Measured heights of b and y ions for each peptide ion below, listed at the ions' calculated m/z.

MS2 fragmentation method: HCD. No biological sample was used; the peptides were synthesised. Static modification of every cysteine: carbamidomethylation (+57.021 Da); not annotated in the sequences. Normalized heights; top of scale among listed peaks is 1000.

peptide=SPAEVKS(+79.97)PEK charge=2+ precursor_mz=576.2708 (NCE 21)
147.113 : 190 (y1)
185.092 : 220 (b2)
256.129 : 180 (b3)
373.208 : 370 (y3)
385.172 : 310 (b4)
484.240 : 1000 (b5)
532.755 : 330 (y9(2+))
540.207 : 350 (y4)
612.335 : 300 (b6)
668.302 : 250 (y5)
767.370 : 360 (y6)
779.333 : 180 (b7)
896.412 : 250 (y7)
967.450 : 230 (y8)
1005.429 : 280 (b9)

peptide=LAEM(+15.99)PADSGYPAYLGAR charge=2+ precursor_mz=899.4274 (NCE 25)
175.119 : 50 (y1)
185.128 : 150 (b2)
246.156 : 20 (y2)
303.178 : 200 (y3)
314.171 : 430 (b3)
416.262 : 140 (y4)
461.206 : 810 (b4)
558.259 : 30 (b5)
579.325 : 70 (y5)
629.296 : 80 (b6)
650.362 : 20 (y6)
669.328 : 370 (y13(2+))
742.846 : 260 (y14(2+))
744.323 : 110 (b7)
747.415 : 720 (y7)
807.367 : 90 (y15(2+))
831.355 : 60 (b8)
842.885 : 20 (y16(2+))
888.377 : 30 (b9)
910.478 : 90 (y8)
967.500 : 200 (y9)
1051.440 : 110 (b10)
1054.532 : 280 (y10)
1169.559 : 170 (y11)
1219.530 : 20 (b12)
1240.596 : 70 (y12)
1337.648 : 1000 (y13)
1382.593 : 10 (b13)
1484.684 : 30 (y14)
1495.677 : 20 (b14)

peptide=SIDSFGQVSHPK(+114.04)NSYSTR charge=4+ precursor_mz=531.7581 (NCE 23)
201.123 : 360 (b2)
316.150 : 80 (b3)
363.199 : 60 (y3)
403.182 : 30 (b4)
463.901 : 20 (y11(3+))
506.587 : 30 (y12(3+))
525.594 : 80 (y13(3+))
526.262 : 90 (y4)
533.767 : 100 (y8(2+))
550.251 : 10 (b5)
574.617 : 370 (y14(3+))
602.297 : 60 (y9(2+))
603.627 : 170 (y15(3+))
607.272 : 10 (b6)
613.294 : 20 (y5)
641.970 : 1000 (y16(3+))
645.813 : 340 (y10(2+))
679.664 : 20 (y17(3+))
695.347 : 360 (y11(2+))
727.337 : 20 (y6)
735.331 : 20 (b7)
759.376 : 140 (y12(2+))
787.887 : 820 (y13(2+))
861.421 : 200 (y14(2+))
1066.528 : 30 (y8)

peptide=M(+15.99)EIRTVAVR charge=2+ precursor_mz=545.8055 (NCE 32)
175.119 : 420 (y1)
274.187 : 20 (y2)
277.085 : 40 (b2)
345.224 : 50 (y3)
351.224 : 10 (y6(2+))
390.169 : 30 (b3)
407.767 : 1000 (y7(2+))
409.215 : 40 (b7(2+))
444.293 : 50 (y4)
472.288 : 30 (y8(2+))
545.341 : 120 (y5)
746.387 : 20 (b6)
817.424 : 80 (b7)
916.492 : 100 (b8)

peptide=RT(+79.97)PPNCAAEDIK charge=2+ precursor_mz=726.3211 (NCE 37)
147.113 : 490 (y1)
260.197 : 540 (y2)
338.122 : 1000 (b2)
375.224 : 90 (y3)
403.654 : 90 (b6(2+))
439.173 : 20 (b7(2+))
504.266 : 60 (y4)
539.213 : 20 (b9(2+))
557.763 : 20 (y10(2+))
575.304 : 50 (y5)
646.271 : 30 (b5)
877.339 : 60 (b7)
920.414 : 60 (y8)
948.376 : 40 (b8)
1017.467 : 80 (y9)
1077.418 : 180 (b9)
1114.520 : 490 (y10)
1192.445 : 180 (b10)

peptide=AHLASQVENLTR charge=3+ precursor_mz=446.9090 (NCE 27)
175.119 : 170 (y1)
209.103 : 170 (b2)
276.167 : 240 (y2)
304.661 : 70 (b6(2+))
322.187 : 230 (b3)
354.195 : 60 (b7(2+))
366.206 : 30 (y6(2+))
389.251 : 240 (y3)
393.224 : 280 (b4)
480.257 : 180 (b5)
503.294 : 1000 (y4)
532.280 : 30 (b10(2+))
608.315 : 730 (b6)
632.336 : 980 (y5)
707.383 : 240 (b7)
731.405 : 300 (y6)
836.426 : 30 (b8)